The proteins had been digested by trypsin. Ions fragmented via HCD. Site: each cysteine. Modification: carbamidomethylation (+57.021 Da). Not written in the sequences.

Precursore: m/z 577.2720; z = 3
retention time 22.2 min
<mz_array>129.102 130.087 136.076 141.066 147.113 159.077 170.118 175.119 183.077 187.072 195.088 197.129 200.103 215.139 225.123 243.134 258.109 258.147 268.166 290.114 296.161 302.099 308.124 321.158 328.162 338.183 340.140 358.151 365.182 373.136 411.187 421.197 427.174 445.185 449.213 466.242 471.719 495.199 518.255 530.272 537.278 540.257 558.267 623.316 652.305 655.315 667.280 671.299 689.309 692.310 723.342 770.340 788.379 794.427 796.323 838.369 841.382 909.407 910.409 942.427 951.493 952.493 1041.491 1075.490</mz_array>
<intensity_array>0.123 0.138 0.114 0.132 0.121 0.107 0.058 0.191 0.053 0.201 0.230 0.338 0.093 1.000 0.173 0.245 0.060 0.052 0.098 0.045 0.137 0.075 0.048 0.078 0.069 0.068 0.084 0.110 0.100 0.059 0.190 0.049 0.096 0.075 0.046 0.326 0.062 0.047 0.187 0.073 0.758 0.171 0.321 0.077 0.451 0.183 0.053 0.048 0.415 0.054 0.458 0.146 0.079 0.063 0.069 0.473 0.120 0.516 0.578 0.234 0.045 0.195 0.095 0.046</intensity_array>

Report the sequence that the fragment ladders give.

Precursor m/z 577.2720, charge 3+, neutral mass 1728.794 Da.

y series, read from the C-terminus, starting from water plus a proton (19.018):
y1 147.113: +128.095 = K
y ion 518.255: +371.142 = a gap that this step does not resolve
y ion 655.315: +137.060 = H
y ion 770.340: +115.025 = D
y ion 841.382: +71.042 = A
y ion 942.427: +101.045 = T
y ion 1041.491: +99.064 = V
MH+ exceeds the last y ion by 688.31, corresponding to a gap that this step does not resolve

From the N-terminus, the b series, with one proton (1.007) as its origin:
b2 195.088: +194.081 = possibly G + H
b3 358.151: +163.063 = Y
b4 445.185: +87.034 = S
b5 558.267: +113.082 = L/I
b6 689.309: +131.042 = M
b7 788.379: +99.070 = V
b ion 1075.490: +287.111 = possibly T + W

Combined: (194.081 Da)YSLMVTADH(371.142 Da)K. These steps give only the mass of each gap. Any L could be I.

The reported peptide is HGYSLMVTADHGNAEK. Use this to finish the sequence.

The gap of 194.081 is HG, calculated 194.080.
The gap of 371.142 is GNAE, calculated 371.144.
The whole peptide comes to 1728.789 Da, against 1728.794 measured.

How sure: 99%
Peak annotations:
147.113	y(1)
518.255	y(5)
655.315	y(6)
328.162	y(6)^2+
770.340	y(7)
841.382	y(8)
421.197	y(8)^2+
942.427	y(9)
471.719	y(9)^2+
1041.491	y(10)
195.088	b(2)
358.151	b(3)
445.185	b(4)
558.267	b(5)
689.309	b(6)
788.379	b(7)
1075.490	b(10)
692.310	b(13)^2+
129.102	y(1)-H2O
130.087	y(1)-NH3
258.147	y(2)-H2O
340.140	b(3)-H2O
427.174	b(4)-H2O
540.257	b(5)-H2O
671.299	b(6)-H2O
530.272	a(5)
290.114	int(GYS-H2O)
308.124	int(GYS)
136.076	immonium Y
Probably co-isolated: ELADADAGAYR [z=2] - y(1) 175.119, b(2) 243.134, y(2) 338.183, y(4) 466.242, y(5) 537.278, y(6) 652.305, y(7) 723.342, y(8) 838.369, y(9) 909.407